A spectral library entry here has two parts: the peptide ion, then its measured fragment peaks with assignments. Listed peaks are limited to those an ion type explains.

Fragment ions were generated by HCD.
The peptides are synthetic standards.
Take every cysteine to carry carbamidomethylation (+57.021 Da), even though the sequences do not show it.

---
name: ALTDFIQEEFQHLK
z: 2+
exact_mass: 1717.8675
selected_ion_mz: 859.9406
mz_values: [147.113, 157.133, 185.128, 260.197, 286.174, 364.150, 383.191, 397.255, 401.202, 520.273, 525.316, 530.262, 548.271, 633.361, 643.341, 659.841, 661.356, 672.384, 717.356, 730.350, 758.880, 767.880, 786.888, 789.412, 801.428, 824.421, 850.935, 851.434, 918.458, 930.468, 1040.516, 1041.497, 1047.503, 1058.527, 1171.609, 1318.690, 1322.638, 1433.719, 1534.747, 1572.771]
intensity_values: [174, 84, 140, 190, 65, 47, 56, 274, 141, 127, 159, 92, 430, 84, 104, 236, 345, 243, 229, 66, 56, 833, 54, 133, 235, 123, 866, 999, 129, 426, 49, 107, 114, 694, 416, 155, 83, 88, 77, 146]
label: ["y1", "a2", "b2", "y2", "b3", "internal TDF", "b4-H2O", "y3", "b4", "a5", "y4", "b5-H2O", "b5", "a6", "b6-H2O", "y10^2+", "b6", "y5", "y11^2+", "b12^2+", "y12-H2O^2+", "y12^2+", "b13^2+", "b7", "y6", "y13^2+", "prec-H2O^2+", "prec-NH3^2+", "b8", "y7", "y8-H2O", "y8-NH3", "b9", "y8", "y9", "y10", "b11", "y11", "y12", "b13"]
Confidence in the match: 0.99

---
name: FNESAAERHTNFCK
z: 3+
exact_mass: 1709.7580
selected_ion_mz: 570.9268
mz_values: [120.081, 129.102, 147.113, 234.124, 244.092, 245.092, 262.119, 307.144, 374.135, 391.161, 454.212, 461.165, 481.735, 483.891, 521.738, 521.904, 546.257, 564.924, 565.252, 568.257, 581.775, 608.783, 617.293, 651.805, 652.290, 660.809, 669.303, 702.817, 716.325, 725.331, 773.349, 782.352]
intensity_values: [434, 18, 20, 50, 20, 83, 276, 16, 27, 68, 10, 13, 30, 15, 13, 58, 31, 168, 999, 17, 126, 10, 238, 23, 13, 546, 23, 13, 111, 927, 33, 557]
label: ["Imm-F", "y1-H2O", "y1", "a2", "internal NE", "b2-NH3", "b2", "y2", "b3-NH3", "b3", "y3", "b4-NH3", "y7^2+", "y12^3+", "b9^2+", "y13^3+", "y8^2+", "prec-H2O^3+", "prec-NH3^3+", "y4", "y9^2+", "y10-NH3^2+", "y10^2+", "y11-H2O^2+", "y11-NH3^2+", "y11^2+", "y5", "b12^2+", "y12-H2O^2+", "y12^2+", "y13-H2O^2+", "y13^2+"]
Confidence in the match: 0.99